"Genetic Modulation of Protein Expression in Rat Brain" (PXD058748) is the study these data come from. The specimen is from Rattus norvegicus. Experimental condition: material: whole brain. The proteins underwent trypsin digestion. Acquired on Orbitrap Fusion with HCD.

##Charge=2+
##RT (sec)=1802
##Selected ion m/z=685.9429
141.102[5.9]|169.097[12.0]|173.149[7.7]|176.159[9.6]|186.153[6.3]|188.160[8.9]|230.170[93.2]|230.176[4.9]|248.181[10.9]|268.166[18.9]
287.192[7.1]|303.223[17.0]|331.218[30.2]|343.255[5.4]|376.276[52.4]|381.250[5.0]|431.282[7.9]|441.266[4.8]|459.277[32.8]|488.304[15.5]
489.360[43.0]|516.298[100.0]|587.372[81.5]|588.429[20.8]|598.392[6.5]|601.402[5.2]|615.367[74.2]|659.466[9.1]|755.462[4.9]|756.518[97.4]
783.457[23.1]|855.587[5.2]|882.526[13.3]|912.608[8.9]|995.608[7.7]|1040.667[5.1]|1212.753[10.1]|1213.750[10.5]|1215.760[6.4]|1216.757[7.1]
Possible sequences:
1. [+229.1629]-TQGVPAVLK[+229.1629], probability 99%
Modifications: a TMT 6/10/11-plex tag on the N-terminus and a TMT 6/10/11-plex tag on K9; Chemical formula: C57[13C]8H113N13[15N]2O16; Theoretical neutral mass: 1369.8699 Da; Precursor mass error: +1.0 ppm; Bond coverage: 8 of 8; Source protein: Host cell factor 1 (Hcfc1, D3ZN95); Stretches of unproven order: none
Peak labels:
141.102 → int(PA-CO)
169.097 → int(PA)
230.170 → whole tag
268.166 → int(VPA)
303.223 → a1
331.218 → b1
376.276 → y1
381.250 → int(PAVL)
431.282 → a2
441.266 → b2-H2O
459.277 → b2
488.304 → a3
489.360 → y2
516.298 → b3
587.372 → a4
588.429 → y3
615.367 → b4
659.466 → y4
755.462 → a6
756.518 → y5
783.457 → b6
855.587 → y6
882.526 → b7
912.608 → y7
995.608 → b8
1040.667 → y8